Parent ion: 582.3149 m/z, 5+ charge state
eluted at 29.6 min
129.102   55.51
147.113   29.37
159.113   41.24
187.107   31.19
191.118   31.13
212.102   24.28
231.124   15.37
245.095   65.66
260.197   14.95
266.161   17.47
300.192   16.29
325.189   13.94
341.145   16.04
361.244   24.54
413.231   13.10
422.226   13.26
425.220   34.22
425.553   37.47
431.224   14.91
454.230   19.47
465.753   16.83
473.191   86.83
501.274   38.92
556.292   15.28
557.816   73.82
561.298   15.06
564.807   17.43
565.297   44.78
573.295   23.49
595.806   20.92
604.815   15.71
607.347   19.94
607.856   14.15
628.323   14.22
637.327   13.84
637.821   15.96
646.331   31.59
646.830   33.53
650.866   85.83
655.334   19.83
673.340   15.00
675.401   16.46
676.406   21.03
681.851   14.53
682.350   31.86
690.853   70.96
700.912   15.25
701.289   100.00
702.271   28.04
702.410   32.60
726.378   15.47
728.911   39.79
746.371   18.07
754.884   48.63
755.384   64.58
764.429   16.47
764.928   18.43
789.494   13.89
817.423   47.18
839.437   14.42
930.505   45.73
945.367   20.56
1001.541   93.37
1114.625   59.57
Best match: KHFNTGPKPNSTAAGVSVIALDHGFTIK
P(correct): 99%
Formula: C131H207N37O38
Calculated mass: 2906.5403 Da
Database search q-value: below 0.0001
Measured neutral mass: 2906.538 Da
Residues the ladder does not order: K1-H2, N4-T5, G6-N10, D22-F25
Fragment annotation: 147.113 = y1; 260.197 = y2; 361.244 = y3; 817.423 = y7; 930.505 = y8; 465.753 = y8++; 1001.541 = y9; 501.274 = y9++; 1114.625 = y10; 557.816 = y10++; 607.347 = y11++; 650.866 = y12++; 728.911 = y14++; 764.429 = y15++; 266.161 = b2; 413.231 = b3; 628.323 = b5; 561.298 = b10++; 604.815 = b11++; 655.334 = b12++; 690.853 = b13++; 726.378 = b14++; 754.884 = b15++; 129.102 = y1-H2O; 595.806 = b11-H2O++; 646.331 = b12-H2O++; 681.851 = b13-H2O++; 746.371 = b15-NH3++; 159.113 = int VS-CO; 187.107 = int VS; 212.102 = int PN; 300.192 = int SVI; 646.830 = b12-H2O++ isotope; 755.384 = b15++ isotope; 764.928 = y15++ isotope

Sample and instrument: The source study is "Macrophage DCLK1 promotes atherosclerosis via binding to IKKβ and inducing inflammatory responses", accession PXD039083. The sample was obtained from Homo sapiens. The digest was prepared with trypsin. Spectra from Q Exactive Plus, fragmentation method HCD.